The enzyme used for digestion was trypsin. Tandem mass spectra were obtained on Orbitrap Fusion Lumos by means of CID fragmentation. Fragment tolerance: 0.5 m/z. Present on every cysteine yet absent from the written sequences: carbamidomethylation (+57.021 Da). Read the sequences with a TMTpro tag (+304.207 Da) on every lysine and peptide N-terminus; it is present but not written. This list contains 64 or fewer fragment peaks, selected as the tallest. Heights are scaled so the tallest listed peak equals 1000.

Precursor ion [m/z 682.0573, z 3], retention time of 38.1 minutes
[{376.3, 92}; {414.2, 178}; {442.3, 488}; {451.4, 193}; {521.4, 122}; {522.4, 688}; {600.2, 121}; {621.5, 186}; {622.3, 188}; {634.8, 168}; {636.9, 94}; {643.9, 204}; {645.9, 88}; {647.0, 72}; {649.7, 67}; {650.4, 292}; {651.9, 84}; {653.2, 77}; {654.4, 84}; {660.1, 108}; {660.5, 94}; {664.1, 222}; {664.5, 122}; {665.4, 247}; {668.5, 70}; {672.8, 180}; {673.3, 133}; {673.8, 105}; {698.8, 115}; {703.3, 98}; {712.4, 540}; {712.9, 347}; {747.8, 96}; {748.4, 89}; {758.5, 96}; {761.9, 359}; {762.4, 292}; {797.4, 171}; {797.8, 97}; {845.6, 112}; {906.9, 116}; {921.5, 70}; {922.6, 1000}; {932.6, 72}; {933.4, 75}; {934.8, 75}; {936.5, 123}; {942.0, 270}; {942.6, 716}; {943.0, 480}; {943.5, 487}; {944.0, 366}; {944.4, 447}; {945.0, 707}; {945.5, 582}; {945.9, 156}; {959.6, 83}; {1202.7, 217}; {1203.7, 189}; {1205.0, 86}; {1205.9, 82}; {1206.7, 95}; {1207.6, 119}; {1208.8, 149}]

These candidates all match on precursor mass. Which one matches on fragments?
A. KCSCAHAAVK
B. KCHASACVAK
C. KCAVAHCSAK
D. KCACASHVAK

(D)
Looking at matched b and y ions, we get 6 for A, 7 for B, 6 for C and 11 for D.

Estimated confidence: firm, 99%
Labelled peaks: 451.4 = y1 | 522.4 = y2 | 621.5 = y3 | 643.9 = b6^2 | 654.4 = y9^2 | 712.4 = b7^2 | 758.5 = y4 | 761.9 = b8^2 | 797.4 = b9^2 | 845.6 = y5